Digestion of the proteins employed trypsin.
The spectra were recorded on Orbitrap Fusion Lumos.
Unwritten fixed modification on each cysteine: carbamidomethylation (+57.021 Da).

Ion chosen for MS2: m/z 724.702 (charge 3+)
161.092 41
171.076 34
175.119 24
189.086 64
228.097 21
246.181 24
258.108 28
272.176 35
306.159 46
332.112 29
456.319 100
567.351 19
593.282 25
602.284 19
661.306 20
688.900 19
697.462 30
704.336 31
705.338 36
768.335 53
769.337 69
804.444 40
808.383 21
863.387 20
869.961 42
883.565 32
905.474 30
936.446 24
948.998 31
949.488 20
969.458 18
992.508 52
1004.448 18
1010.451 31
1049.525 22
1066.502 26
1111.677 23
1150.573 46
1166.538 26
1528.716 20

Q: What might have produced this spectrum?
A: STSSAMSGSHQDLSVIQPIVK, probability 0.99

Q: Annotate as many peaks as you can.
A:
y4	456.32
b2	189.09
y19²⁺	992.51
y16²⁺	869.96
a2	161.09
y15²⁺	804.44
b2-H2O	171.08
y8	883.57
y18²⁺	949.00
y17²⁺	905.47
y6	697.46
b3-H2O	258.11
y2	246.18
y10	1111.68
y5-NH3	567.35
y12²⁺	688.90
Probable co-eluting peptide: WLTIQSGEQPYK, charge 2, m/z 725.37; its peaks: y7 808.38, y8 936.45, y9 1049.53, y10 1150.57